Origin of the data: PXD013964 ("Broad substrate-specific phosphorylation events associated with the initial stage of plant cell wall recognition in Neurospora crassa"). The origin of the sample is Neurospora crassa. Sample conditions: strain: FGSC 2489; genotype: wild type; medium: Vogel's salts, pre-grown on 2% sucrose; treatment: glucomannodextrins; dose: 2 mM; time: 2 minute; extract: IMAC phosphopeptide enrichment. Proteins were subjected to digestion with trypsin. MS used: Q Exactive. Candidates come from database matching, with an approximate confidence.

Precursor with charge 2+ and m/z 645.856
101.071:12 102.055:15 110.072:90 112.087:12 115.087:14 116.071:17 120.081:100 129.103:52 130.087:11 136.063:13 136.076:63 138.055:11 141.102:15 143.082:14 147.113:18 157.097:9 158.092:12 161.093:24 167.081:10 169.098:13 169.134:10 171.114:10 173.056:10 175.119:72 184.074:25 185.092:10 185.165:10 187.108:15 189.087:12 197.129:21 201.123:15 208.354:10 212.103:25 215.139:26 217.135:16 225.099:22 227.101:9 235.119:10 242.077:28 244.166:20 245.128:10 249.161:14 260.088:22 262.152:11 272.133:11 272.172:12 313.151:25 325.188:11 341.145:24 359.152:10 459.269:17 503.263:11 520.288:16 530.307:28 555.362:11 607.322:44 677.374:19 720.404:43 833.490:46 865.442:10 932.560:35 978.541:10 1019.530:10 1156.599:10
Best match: GDSVVLISPFTR
Confidence: 0.99
Could also be: none close
Modified residues: none
Molecular formula: C58H95N15O18
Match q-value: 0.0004
Order taken from the database: G1-D2, P9-T11
Fragment matches:
m/z 175.119: y1
m/z 520.288: y4
m/z 607.322: y5
m/z 720.404: y6
m/z 833.490: y7
m/z 932.560: y8
m/z 173.056: b2
m/z 260.088: b3
m/z 158.092: y1-NH3
m/z 503.263: y4-NH3
m/z 242.077: b3-H2O
m/z 341.145: b4-H2O
m/z 112.087: R-NH3 immonium
m/z 120.081: F immonium